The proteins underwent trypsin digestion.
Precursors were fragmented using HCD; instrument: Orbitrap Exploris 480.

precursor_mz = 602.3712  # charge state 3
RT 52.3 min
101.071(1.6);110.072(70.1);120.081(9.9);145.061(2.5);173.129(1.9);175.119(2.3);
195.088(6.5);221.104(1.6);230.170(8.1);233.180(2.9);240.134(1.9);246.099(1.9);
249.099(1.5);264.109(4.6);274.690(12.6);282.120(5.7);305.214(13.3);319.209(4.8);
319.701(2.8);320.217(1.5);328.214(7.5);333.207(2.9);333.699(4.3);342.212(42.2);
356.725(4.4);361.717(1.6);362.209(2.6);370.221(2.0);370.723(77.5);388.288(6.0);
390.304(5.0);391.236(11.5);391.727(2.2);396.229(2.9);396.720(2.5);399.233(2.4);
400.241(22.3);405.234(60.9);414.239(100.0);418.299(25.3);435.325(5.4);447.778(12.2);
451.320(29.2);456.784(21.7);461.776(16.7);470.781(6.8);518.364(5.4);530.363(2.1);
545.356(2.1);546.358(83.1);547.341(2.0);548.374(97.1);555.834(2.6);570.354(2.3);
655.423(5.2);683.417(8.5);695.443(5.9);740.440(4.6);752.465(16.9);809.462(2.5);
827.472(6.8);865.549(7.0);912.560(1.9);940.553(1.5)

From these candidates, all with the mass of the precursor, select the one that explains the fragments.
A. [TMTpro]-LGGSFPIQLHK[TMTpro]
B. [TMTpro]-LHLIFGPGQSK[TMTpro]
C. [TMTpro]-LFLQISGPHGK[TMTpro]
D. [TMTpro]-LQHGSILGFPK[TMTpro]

Final answer: D, [TMTpro]-LQHGSILGFPK[TMTpro].

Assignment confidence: confident
Marked peaks:
imm(Q)	101.071
imm(H)	110.072
imm(F)	120.081
int(GS)	145.061
int(HG)	195.088
int(HGS-H2O)	264.109
y2^2	274.690
int(HGS)	282.120
whole tag	305.214
b3-H2O^2	333.207
b3-NH3^2	333.699
b3^2	342.212
b4-H2O^2	361.717
b4-NH3^2	362.209
b4^2	370.723
a1	390.304
b5-H2O^2	405.234
b5^2	414.239
b1	418.299
y1	451.320
b6-H2O^2	461.776
b6^2	470.781
a2	518.364
y2-H2O	530.363
b2	546.358
y2	548.374
b8^2	555.834
a3	655.423
b3	683.417
y3	695.443
b4	740.440
y4	752.465
b5-H2O	809.462
b5	827.472
y5	865.549
a6	912.560
b6	940.553